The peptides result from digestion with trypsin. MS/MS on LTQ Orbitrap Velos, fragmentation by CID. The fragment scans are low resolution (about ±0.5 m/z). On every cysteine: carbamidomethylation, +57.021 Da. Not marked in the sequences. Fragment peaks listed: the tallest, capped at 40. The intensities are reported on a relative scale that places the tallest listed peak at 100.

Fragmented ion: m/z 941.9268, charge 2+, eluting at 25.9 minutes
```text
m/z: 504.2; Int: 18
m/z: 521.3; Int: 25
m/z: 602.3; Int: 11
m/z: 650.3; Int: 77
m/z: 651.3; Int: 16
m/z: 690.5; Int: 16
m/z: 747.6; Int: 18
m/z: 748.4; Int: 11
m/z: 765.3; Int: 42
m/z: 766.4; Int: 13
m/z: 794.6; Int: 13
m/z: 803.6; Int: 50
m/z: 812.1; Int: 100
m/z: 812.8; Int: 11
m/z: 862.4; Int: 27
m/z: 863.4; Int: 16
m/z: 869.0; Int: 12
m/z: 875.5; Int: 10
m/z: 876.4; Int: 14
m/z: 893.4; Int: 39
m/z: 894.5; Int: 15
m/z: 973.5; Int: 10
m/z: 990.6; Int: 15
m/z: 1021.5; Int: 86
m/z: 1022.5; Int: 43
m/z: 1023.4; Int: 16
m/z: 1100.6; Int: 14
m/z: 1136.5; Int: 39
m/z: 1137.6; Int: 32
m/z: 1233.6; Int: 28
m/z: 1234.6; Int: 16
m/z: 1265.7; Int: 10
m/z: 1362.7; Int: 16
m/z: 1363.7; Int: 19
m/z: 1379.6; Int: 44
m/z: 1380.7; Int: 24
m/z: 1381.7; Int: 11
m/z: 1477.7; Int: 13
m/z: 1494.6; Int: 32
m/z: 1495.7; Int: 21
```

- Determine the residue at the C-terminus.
  Arginine, i.e. R.

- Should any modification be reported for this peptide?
  No reportable modification.

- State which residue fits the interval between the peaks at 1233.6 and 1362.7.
  The residue matching the gap of 129.1 is glutamate (E), residue mass 129.0.

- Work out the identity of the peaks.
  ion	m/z
y3 +CWR	521.3
y4 +E	650.3
y5 +D	765.3
y6 +Q	893.4
y7 +K	1021.5
y8 +D	1136.5
y9 +E	1265.7
y10 +N	1379.6
y10^2+	690.5
y11 +D	1494.6
y12^2+ +K	812.1
b7	862.4
b8 +K	990.6
b10 +QD	1233.6
b11 +E	1362.7
y6-H2O	875.5
y6-NH3	876.4
y11-NH3	1477.7
b8-NH3	973.5
b9-H2O	1100.6
b4 or y3-NH3	504.2
y4 13C	651.3
y5 13C	766.4
b7 13C	863.4
y6 13C	894.5
y7 13C	1022.5
y8 13C	1137.6
b10 13C	1234.6
y10 13C	1380.7
y11 13C	1495.7

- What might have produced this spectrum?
  1) FIKDNEDKQDECWR (99%)

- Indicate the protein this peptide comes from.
  Paraflagellar rod protein PR40 (O81156), residues 57 to 70.

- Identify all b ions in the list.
  b7, b8, b10 and b11.

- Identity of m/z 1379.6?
  At m/z 1379.6: y10, corresponding to the last 10 residues (NEDKQDECWR), charge 1+.